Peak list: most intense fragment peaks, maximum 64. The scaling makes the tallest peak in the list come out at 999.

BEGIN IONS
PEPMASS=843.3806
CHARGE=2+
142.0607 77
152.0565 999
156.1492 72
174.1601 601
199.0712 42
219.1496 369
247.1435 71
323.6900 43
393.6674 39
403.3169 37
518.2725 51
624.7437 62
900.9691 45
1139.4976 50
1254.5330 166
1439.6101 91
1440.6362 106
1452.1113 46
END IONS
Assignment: VFGQDDTFEEIEEK - very likely
Mods: none
Precursor mass error: -0.1 ppm
Protein match: DRIM domain-containing protein (utp-20, Q19545)
Location: 1051-1064
Interpreted peaks: 219.1496: a2; 1254.5330: y10; 1439.6101: y12; 247.1435: b2; 518.2725: y4; 1139.4976: y9

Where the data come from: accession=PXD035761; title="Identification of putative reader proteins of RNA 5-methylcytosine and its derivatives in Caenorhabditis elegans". Sampled organism(s): Caenorhabditis elegans. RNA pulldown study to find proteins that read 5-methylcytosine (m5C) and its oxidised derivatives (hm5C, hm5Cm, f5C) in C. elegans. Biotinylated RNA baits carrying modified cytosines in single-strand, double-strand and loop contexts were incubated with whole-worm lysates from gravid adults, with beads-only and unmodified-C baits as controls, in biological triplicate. Recorded for this sample: material: whole worm lysate, RNA bait pulldown; time: gravid adult; medium: NGM plates with E. coli HB101. Protease: trypsin. Spectra from Q Exactive. Fragment m/z values are singly charged equivalents where a charge could be assigned, and as recorded otherwise.